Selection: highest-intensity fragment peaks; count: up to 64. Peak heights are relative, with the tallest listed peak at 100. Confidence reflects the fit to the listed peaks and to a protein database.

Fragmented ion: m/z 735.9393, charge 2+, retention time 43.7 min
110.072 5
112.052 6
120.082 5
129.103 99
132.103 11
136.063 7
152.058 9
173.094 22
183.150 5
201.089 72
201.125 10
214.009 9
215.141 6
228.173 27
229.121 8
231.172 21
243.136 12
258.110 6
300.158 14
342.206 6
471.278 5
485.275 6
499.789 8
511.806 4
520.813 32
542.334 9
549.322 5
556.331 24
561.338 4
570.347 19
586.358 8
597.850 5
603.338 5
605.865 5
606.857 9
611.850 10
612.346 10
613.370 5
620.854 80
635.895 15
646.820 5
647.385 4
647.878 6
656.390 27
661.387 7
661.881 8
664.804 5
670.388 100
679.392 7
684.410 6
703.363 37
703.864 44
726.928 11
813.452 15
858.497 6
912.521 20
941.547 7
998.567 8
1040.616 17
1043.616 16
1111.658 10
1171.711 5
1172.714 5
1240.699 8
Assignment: AEVKGKKQELEVL
P(correct): 99%
Calculated monoisotopic mass: 1469.8453 Da
Matched intensity: 56%
Bond coverage: 9 of 12
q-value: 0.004
Protein match: Kinetochore protein Spc25 (SPC25, Q9HBM1)
Protein's organism: Homo sapiens
Observed mass: 1469.864 Da
Order not shown by the fragments: A1-E2, K7-E9
Fragment annotation:
* 132.103 = y1
* 173.094 = a2
* 201.089 = b2
* 201.125 = int. EV-CO
* 215.141 = int. EL-CO
* 228.173 = int. VK
* 229.121 = int. EV
* 231.172 = y2
* 243.136 = int. EL
* 258.110 = int. QE
* 300.158 = b3
* 342.206 = y3-H2O
* 485.275 = b5
* 499.789 = b9^2
* 556.331 = b10^2
* 586.358 = y10^2
* 611.850 = b11-H2O^2
* 612.346 = b11-NH3^2
* 613.370 = b6
* 620.854 = b11^2
* 635.895 = y11^2
* 661.387 = b12-H2O^2
* 661.881 = b12-H2O^2 iso1
* 670.388 = b12^2
* 726.928 = precursor-H2O^2
* 858.497 = y7
* 998.567 = b9
* 1043.616 = y9
* 1111.658 = b10
* 1171.711 = y10
* 1172.714 = y10 iso1
* 1240.699 = b11

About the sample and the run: Sampled organism(s): Homo sapiens. The sample: strain: HAP1; material: cultured cells; extract: HLA class I immunopeptides (W6/32 immunoprecipitation). Sample preparation did not include digestion with a protease. Instrument = Q Exactive HF; fragmentation = HCD.